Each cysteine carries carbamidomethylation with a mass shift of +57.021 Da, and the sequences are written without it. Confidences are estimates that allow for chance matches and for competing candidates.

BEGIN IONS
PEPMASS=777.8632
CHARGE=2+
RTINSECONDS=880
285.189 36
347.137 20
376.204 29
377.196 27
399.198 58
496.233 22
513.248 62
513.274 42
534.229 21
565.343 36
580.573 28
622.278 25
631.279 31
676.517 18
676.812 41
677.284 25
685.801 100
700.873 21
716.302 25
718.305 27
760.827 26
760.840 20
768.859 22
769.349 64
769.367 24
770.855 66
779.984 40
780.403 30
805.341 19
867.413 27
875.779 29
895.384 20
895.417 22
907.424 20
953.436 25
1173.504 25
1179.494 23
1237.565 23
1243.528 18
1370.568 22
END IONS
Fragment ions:
y3+ +SNR	376.204
y4+ +H	513.248
y6++ +HF	399.198
y11++	685.801
b5+	513.274
b8+ +MNH	895.417
y11-H2O++	676.812
y11-NH3++	677.284
b5-NH3+	496.233
a3+	285.189
precursor-H2O++	768.859
precursor-NH3++	769.349
precursor-H2O++ 13C	769.367
Sequences that fit: {"ALQAEMNHFHSNR": "speculative"}

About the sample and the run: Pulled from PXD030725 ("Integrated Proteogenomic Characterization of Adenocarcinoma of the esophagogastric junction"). Organism: Homo sapiens. Experimental condition: material: esophagogastric junction tissue. Proteins were cut into peptides with trypsin. Mass spectrometer: autoflex.